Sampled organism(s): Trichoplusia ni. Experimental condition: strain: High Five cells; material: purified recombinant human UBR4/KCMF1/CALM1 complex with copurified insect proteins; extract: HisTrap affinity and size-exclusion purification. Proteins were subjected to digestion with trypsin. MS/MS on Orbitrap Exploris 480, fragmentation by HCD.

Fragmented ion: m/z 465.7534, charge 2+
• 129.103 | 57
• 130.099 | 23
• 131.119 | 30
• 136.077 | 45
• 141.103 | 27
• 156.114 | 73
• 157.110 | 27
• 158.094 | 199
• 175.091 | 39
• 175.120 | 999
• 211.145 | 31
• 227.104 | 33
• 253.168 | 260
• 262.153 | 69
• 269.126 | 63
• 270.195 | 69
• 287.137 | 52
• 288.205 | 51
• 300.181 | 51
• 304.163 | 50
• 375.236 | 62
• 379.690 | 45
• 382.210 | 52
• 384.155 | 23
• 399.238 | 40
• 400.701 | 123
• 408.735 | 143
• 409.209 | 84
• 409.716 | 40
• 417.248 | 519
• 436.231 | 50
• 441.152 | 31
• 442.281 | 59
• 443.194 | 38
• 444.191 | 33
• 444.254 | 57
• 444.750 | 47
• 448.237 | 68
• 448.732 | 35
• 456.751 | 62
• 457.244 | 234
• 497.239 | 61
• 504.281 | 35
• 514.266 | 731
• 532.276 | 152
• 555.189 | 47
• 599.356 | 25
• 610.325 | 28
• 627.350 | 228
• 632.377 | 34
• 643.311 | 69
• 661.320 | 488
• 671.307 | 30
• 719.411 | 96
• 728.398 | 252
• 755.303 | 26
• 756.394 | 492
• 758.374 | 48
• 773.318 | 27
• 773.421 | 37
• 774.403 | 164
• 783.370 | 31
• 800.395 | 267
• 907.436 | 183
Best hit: LREDLER (prob. 90%)
Modified residues: none
Chemical formula: C38H67N13O14
Cleavages seen: 5 of 6
Observed mass: 929.492 Da
Residues the ladder does not order: L1-R2
What each peak is: 175.12 [y1] | 304.16 [y2] | 417.25 [y3] | 532.28 [y4] | 661.32 [y5] | 270.20 [b2] | 399.24 [b3] | 514.27 [b4] | 627.35 [b5] | 756.39 [b6] | 157.11 [y1-H2O] | 158.09 [y1-NH3] | 287.14 [y2-NH3] | 643.31 [y5-H2O] | 800.40 [y6-NH3] | 400.70 [y6-NH3++] | 253.17 [b2-NH3] | 382.21 [b3-NH3] | 497.24 [b4-NH3] | 610.33 [b5-NH3] | 599.36 [a5] | 728.40 [a6] | 456.75 [p-H2O++] | 457.24 [p-NH3++]